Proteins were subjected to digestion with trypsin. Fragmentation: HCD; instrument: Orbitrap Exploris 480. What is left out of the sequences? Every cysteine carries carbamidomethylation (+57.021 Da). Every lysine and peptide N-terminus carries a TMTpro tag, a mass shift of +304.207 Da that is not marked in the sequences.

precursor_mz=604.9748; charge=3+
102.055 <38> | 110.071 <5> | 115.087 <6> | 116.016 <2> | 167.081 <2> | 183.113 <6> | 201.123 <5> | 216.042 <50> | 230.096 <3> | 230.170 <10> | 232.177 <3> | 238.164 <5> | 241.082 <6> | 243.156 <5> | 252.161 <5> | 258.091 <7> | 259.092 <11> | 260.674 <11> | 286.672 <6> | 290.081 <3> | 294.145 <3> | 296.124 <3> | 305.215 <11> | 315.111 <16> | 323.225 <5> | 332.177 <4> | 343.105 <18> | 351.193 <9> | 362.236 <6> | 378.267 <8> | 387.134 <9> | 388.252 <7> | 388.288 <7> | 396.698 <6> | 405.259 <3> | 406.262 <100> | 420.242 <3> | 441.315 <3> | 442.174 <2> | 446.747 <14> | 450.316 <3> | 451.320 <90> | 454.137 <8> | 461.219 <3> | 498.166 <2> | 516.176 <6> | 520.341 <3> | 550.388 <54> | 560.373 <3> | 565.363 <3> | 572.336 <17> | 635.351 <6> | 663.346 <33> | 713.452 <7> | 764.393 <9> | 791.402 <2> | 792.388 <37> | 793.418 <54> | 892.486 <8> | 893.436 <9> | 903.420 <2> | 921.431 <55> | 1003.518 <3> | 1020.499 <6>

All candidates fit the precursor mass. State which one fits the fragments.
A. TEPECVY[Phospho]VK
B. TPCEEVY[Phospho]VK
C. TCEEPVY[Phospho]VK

Option B, TPCEEVY[Phospho]VK. The b and y ion matches total 8 for A, 10 for B and 8 for C.

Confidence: 99%
Marked peaks:
y1 +K	451.320
y2 +V	550.388
y3 +Y[Phospho]	793.418
y4 +V	892.486
y4++	446.747
b1 +T	406.262
b3 +PC	663.346
b4 +E	792.388
b5 +E	921.431
b6 +V	1020.499
y5-H2O	1003.518
b5-H2O	903.420
a1	378.267
a3	635.351
a4	764.393
a5	893.436
internal PC-CO	230.096
internal EE-H2O	241.082
internal PC	258.091
internal EE	259.092
internal CE	290.081
internal VY[Phospho]-CO	315.111
internal VY[Phospho]	343.105
internal PCE	387.134
internal VY[Phospho]V	442.174
internal PCEE	516.176
imm(E)	102.055
imm(Y(ph))	216.042
cleaved tag	305.215